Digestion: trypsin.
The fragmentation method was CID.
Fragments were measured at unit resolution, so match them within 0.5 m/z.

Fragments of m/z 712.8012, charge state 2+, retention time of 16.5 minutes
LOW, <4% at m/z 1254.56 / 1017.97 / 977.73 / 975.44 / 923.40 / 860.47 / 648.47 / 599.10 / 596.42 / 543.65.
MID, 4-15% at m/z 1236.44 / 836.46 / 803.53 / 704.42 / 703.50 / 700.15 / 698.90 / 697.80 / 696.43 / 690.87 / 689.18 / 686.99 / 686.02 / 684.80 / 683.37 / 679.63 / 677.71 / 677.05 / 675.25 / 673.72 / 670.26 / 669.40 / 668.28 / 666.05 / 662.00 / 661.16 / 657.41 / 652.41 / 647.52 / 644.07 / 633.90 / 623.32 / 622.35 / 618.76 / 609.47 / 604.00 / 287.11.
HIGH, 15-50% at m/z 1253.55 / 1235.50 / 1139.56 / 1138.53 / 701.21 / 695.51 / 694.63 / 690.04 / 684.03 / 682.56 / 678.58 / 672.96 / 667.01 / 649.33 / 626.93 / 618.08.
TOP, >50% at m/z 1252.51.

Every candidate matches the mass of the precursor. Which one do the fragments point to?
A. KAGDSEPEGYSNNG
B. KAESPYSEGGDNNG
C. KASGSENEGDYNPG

The peptide is KASGSENEGDYNPG (C).

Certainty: 99%
Interpreted peaks: 622.35 y(6), 803.53 b(8), 860.47 b(9), 975.44 b(10), 1252.51 b(12), 626.93 b(12) 2+, 657.41 b(7)-NH3, 1235.50 b(12)-NH3, 287.11 y(3) or b(3), 1138.53 y(11) or b(11), 1236.44 b(12)-NH3 iso1, 1253.55 b(12) iso1